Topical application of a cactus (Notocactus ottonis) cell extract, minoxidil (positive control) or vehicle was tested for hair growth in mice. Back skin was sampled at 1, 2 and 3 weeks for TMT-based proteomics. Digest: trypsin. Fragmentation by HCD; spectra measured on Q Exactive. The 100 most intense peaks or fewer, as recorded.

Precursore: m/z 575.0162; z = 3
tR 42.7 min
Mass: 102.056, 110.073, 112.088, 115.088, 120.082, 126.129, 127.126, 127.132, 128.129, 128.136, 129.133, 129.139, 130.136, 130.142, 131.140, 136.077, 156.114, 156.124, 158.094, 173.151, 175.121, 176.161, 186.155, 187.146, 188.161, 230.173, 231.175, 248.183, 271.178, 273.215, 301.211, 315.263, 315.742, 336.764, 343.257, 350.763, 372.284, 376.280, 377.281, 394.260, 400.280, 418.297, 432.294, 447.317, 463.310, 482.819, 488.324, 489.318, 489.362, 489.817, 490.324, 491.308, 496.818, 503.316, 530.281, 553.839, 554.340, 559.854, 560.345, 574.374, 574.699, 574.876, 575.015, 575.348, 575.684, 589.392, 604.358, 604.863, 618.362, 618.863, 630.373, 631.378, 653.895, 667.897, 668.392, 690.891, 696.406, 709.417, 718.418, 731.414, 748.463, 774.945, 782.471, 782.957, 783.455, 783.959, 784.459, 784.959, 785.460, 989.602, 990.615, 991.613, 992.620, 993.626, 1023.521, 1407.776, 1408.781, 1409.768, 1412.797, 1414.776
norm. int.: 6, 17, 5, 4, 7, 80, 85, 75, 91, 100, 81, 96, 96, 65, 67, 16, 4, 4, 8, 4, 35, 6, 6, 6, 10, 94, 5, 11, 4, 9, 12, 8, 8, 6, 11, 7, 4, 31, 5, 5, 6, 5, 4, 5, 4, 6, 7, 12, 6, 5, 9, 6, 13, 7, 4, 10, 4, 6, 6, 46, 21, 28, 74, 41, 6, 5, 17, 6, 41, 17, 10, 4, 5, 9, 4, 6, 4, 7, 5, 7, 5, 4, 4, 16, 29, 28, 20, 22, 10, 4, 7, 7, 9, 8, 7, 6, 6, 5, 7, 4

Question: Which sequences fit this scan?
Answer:
1. [TMT6plex]-LK[TMT6plex]YENEVTLR, probability 99%

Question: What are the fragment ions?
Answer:
immonium E	102.056
immonium R-NH3	112.088
reporter ion	126.129
reporter ion	127.126
reporter ion	127.132
reporter ion	128.129
reporter ion	128.136
reporter ion	129.133
reporter ion	129.139
reporter ion	130.136
reporter ion	130.142
reporter ion	131.140
immonium Y	136.077
y(1)-NH3+	158.094
y(1)+	175.121
whole tag	230.173
whole tag 13C	231.175
y(2)-NH3+	271.178
a(1)+	315.263
b(1)+	343.257
b(2)++	350.763
b(3)++	432.294
y(4)+	488.324
b(4)++	496.818
b(5)++	553.839
b(5)++ 13C	554.340
prec+++	575.015
prec+++ 13C	575.348
prec+++ 13C2	575.684
b(6)++	618.362
b(6)++ 13C	618.863
b(7)++	667.897
y(9)++	690.891
b(8)-H2O++	709.417
b(8)++	718.418
y(6)+	731.414
b(4)+	992.620
b(4)+ 13C	993.626
y(8)+	1023.521

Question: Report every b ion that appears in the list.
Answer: b1, b2, b3, b4, b5, b6, b7 and b8.

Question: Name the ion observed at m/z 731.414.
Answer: The peak at m/z 731.414 is y(6)+: the last 6 residues (NEVTLR), charge 1+.

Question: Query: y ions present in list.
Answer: y1, y4, y6, y8 and y9.

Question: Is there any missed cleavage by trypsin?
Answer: 1: after K2.